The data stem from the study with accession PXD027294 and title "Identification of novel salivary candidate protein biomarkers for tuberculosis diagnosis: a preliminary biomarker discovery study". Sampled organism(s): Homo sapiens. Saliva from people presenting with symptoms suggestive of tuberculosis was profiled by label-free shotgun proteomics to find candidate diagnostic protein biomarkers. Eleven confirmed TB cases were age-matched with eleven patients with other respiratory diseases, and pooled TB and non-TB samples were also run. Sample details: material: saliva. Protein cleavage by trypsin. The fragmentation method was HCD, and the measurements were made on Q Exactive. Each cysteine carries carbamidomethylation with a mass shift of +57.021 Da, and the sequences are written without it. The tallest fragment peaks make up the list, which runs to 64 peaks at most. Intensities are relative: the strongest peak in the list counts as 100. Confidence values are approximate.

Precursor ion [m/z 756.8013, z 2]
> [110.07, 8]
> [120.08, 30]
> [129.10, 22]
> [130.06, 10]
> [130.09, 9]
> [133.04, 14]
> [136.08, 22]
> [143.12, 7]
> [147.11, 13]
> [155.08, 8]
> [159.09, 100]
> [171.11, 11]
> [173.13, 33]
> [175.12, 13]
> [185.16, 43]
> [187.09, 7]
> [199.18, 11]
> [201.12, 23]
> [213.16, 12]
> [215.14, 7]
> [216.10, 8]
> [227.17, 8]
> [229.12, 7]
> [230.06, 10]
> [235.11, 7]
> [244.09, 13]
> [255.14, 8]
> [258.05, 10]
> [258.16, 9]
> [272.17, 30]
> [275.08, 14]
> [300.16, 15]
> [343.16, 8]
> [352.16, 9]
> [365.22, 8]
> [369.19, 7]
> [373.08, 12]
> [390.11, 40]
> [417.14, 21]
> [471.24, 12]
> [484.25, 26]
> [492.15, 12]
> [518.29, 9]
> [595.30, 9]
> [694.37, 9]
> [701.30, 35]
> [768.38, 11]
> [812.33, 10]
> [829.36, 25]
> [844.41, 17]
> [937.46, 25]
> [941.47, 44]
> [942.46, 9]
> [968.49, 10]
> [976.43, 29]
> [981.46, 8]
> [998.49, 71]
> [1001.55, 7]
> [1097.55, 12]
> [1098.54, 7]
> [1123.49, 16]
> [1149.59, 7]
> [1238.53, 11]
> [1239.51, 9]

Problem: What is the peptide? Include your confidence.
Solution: CNDFFQGCPDRP
Posterior probability: 99%

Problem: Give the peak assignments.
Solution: 272.17 is y2, 484.25 is y4, 701.30 is y6, 829.36 is y7, 976.43 is y8, 1123.49 is y9, 1238.53 is y10, 275.08 is b2, 390.11 is b3, 255.14 is y2-NH3, 369.19 is y3-H2O, 812.33 is y7-NH3, 258.05 is b2-NH3, 373.08 is b3-NH3, 133.04 is a1, 120.08 is F immonium

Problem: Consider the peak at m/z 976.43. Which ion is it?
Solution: m/z 976.43 is identified as y8, representing the last 8 residues (FQGCPDRP), charge 1+.